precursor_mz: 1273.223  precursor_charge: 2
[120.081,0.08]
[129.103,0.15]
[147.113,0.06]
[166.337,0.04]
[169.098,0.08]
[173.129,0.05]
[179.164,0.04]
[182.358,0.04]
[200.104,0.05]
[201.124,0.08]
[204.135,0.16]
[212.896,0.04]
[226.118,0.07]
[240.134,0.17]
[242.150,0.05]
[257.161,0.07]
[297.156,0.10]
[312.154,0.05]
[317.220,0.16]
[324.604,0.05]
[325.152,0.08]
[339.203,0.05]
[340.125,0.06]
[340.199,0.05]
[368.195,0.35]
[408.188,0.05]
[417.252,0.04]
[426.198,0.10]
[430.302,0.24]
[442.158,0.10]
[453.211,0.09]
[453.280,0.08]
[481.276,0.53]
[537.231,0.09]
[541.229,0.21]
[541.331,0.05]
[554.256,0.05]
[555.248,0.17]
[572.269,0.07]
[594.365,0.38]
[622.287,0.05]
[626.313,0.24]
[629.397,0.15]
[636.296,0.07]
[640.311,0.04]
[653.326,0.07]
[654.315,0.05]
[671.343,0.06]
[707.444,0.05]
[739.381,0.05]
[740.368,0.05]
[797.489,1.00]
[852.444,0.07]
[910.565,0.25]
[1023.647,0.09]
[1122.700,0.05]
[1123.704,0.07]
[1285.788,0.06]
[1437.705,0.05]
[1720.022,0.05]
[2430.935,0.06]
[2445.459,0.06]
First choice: VTEGNGLISFIEYVLLPAAQLLGK
Estimated probability: 90%
Modifications: none
Calculated mass: 2544.4203 Da
Explained intensity: 65%
Protein: Tyrosine--tRNA ligase (NCU07755, Q7S1S3)
Position in protein: 274-297
Taxon: Neurospora crassa
Neutral mass: 2544.431 Da
Stretches of unproven order: V1-T2, E3-L7, I8-E12, Y13-V14, P17-A18, A19-Q20
Fragment assignments: 147.113 (y1), 204.135 (y2), 317.220 (y3), 430.302 (y4), 629.397 (y6), 797.489 (y8), 910.565 (y9), 1023.647 (y10), 1285.788 (y12), 201.124 (b2), 671.343 (b7), 129.103 (y1-H2O), 541.331 (y5-NH3), 312.154 (b3-H2O), 541.229 (b6-NH3), 653.326 (b7-H2O), 654.315 (b7-NH3), 173.129 (a2), 169.098 (internal PA), 200.104 (internal AQ), 240.134 (internal PAA), 242.150 (internal QL), 368.195 (internal PAAQ), 481.276 (internal PAAQL), 594.365 (internal PAAQLL), 120.081 (immonium F)

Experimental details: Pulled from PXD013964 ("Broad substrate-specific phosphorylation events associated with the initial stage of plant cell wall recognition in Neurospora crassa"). The sample comes from Neurospora crassa. The sample: strain: FGSC 2489; genotype: wild type; medium: Vogel's salts, pre-grown on 2% sucrose; treatment: cellobiose; dose: 0.5%; time: 2 minute. Digestion enzyme: trypsin. MS instrument: Q Exactive.